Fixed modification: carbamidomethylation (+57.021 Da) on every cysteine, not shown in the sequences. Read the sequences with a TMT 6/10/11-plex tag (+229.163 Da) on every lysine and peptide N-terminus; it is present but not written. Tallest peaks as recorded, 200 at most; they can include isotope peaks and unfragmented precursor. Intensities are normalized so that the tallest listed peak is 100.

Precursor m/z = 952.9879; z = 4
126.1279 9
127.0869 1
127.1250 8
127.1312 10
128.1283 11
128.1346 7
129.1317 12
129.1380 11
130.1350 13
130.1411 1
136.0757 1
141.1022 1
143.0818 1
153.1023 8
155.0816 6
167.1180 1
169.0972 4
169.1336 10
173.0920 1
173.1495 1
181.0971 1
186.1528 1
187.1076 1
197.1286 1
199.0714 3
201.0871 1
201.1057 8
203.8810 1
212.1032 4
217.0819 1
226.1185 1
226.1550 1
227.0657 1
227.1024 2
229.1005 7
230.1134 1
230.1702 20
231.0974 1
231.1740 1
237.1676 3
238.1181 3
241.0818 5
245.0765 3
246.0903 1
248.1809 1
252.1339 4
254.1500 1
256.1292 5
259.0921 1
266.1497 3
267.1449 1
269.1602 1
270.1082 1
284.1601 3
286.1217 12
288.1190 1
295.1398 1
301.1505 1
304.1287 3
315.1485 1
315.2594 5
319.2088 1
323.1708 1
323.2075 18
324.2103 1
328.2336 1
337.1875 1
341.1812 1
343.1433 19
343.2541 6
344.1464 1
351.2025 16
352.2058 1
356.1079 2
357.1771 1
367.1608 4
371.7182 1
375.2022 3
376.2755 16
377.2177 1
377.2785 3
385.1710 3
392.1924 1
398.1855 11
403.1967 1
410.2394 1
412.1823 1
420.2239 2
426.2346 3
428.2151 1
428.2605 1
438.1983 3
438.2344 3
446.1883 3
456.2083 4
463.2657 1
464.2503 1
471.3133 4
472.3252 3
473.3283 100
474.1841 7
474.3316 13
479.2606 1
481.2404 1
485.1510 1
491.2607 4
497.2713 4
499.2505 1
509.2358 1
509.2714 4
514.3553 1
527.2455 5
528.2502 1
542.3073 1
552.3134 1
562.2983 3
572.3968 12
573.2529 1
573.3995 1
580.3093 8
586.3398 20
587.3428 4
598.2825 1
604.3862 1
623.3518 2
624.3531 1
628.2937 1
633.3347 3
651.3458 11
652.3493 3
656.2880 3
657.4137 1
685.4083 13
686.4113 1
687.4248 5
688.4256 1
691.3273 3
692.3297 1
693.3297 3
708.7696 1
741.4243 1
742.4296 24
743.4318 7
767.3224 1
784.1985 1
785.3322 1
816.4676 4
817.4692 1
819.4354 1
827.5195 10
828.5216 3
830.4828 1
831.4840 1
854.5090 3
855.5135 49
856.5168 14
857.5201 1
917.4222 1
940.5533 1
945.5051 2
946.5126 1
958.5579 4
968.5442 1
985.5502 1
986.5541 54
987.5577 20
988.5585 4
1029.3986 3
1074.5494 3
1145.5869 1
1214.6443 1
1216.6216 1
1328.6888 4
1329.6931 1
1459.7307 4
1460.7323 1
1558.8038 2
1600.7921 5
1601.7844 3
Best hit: IQDVGLMPMGGMVPGPVSAAAPASEAAEEEDVPK, secure
Modifications: only the fixed ones | Chemical formula: C159[13C]8H272N38[15N]2O54S3 | Precursor error: +2.3 ppm | Explained intensity: 81% | Cleavages seen: 21 of 33 | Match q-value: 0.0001 | Source protein: Large ribosomal subunit protein bL12m (Mrpl12, Q9DB15) | Taxon: Mus musculus | Residues whose order the peaks leave open: P8-M9, P14-A21, P22-E25
Fragment assignments: 126.13 -> reporter ion, 127.09 -> internal PG-CO, 127.13 -> reporter ion, 127.13 -> reporter ion, 128.13 -> reporter ion, 128.13 -> reporter ion, 129.13 -> reporter ion, 129.14 -> reporter ion, 130.14 -> reporter ion, 130.14 -> reporter ion, 141.10 -> internal AP-CO, 143.08 -> internal AA, 155.08 -> internal PG, 169.10 -> internal AP, 169.13 -> internal VP-CO, 173.09 -> internal EA-CO, 187.11 -> internal VS, 197.13 -> internal VP, 199.07 -> internal SE-H2O, 201.09 -> internal EA, 201.11 -> internal MP-CO, 212.10 -> internal SAA-H2O, 217.08 -> internal SE, 227.07 -> internal ED-H2O, 229.10 -> internal MP, 230.11 -> internal SAA, 230.17 -> tag ion, 231.10 -> internal EE-CO, 231.17 -> tag ion iso1, 237.17 -> y2^2, 238.12 -> internal PAS-H2O, 241.08 -> internal EE-H2O, 245.08 -> internal ED, 246.09 -> internal MGG, 252.13 -> internal PGP, 254.15 -> internal VPG, 256.13 -> internal PAS, 259.09 -> internal EE, 266.15 -> internal PVS-H2O, 270.11 -> internal ASE-H2O, 284.16 -> internal PVS, 286.12 -> internal PMG, 288.12 -> internal ASE, 301.15 -> internal SAAA, 315.26 -> a1, 341.18 -> internal GPVS, 343.14 -> internal PMGG, 343.25 -> b1, 344.15 -> internal EDV, 351.20 -> internal VPGP, 352.21 -> internal VPGP iso1, 376.28 -> y1, 377.28 -> y1 iso1, 385.17 -> internal PASE, 426.23 -> internal PVSAA, 438.23 -> internal PGPVS, 456.21 -> internal PASEA, 464.25 -> y6-H2O^2, 471.31 -> b2, 473.33 -> y2, 474.18 -> internal PMGGM, 474.33 -> y2 iso1, 497.27 -> internal PVSAAA, 509.27 -> internal PGPVSA, 527.25 -> internal PASEAA, 528.25 -> internal PASEAA iso1, 572.40 -> y3, 573.25 -> internal PMGGMV, 573.40 -> y3 iso1, 586.34 -> b3, 587.34 -> b3 iso1, 657.41 -> a4, 685.41 -> b4, 686.41 -> b4 iso1, 687.42 -> y4, 688.43 -> y4 iso1, 742.43 -> b5, 743.43 -> b5 iso1, 816.47 -> y5, 817.47 -> y5 iso1, 827.52 -> a6, 828.52 -> a6 iso1, 855.51 -> b6, 856.52 -> b6 iso1, 857.52 -> b6 iso2, 945.51 -> y6, 946.51 -> y6 iso1, 958.56 -> a7, 968.54 -> b7-H2O, 986.55 -> b7, 987.56 -> b7 iso1, 988.56 -> b7 iso2, 1074.55 -> y7, 1145.59 -> y8, 1214.64 -> b9, 1216.62 -> y9, 1328.69 -> b11, 1329.69 -> b11 iso1, 1459.73 -> b12, 1460.73 -> b12 iso1, 1558.80 -> b13, 1600.79 -> y13, 1601.78 -> y13 iso1

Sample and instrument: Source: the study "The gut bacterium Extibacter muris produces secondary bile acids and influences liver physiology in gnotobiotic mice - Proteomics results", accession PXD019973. Source organism: Mus musculus. Recorded for this sample: material: liver. Cleavage enzyme: trypsin. Instrument | Q Exactive HF.